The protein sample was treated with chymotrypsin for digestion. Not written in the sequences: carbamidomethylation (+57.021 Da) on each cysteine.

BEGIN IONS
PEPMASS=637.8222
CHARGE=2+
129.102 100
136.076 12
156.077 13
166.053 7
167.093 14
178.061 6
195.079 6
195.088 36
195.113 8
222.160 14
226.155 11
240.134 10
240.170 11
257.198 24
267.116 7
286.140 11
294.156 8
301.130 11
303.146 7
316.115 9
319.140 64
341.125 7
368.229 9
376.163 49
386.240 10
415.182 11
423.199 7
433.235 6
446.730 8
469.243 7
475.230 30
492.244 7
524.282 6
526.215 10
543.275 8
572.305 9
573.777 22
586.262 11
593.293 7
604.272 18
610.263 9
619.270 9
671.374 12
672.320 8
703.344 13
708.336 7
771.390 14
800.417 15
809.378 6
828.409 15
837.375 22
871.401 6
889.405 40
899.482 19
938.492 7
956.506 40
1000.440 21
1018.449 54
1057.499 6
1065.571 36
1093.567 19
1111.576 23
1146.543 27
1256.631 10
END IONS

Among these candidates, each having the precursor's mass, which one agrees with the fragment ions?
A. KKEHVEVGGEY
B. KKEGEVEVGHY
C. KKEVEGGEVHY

B, sequence KKEGEVEVGHY.

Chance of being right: 0.99
Matched peaks: 319.140 (y2); 376.163 (y3); 475.230 (y4); 604.272 (y5); 703.344 (y6); 889.405 (y8); 1018.449 (y9); 1146.543 (y10); 573.777 (y10 2+); 257.198 (b2); 386.240 (b3); 572.305 (b5); 671.374 (b6); 800.417 (b7); 899.482 (b8); 956.506 (b9); 1093.567 (b10); 301.130 (y2-H2O); 586.262 (y5-H2O); 871.401 (y8-H2O); 1000.440 (y9-H2O); 240.170 (b2-NH3); 368.229 (b3-H2O); 938.492 (b9-H2O); 1065.571 (a10); 167.093 (GH-CO internal); 195.088 (GH internal); 286.140 (GEV internal); 294.156 (VGH internal); 316.115 (EGE internal); 415.182 (EGEV internal); 423.199 (EVGH internal); 136.076 (imm(Y))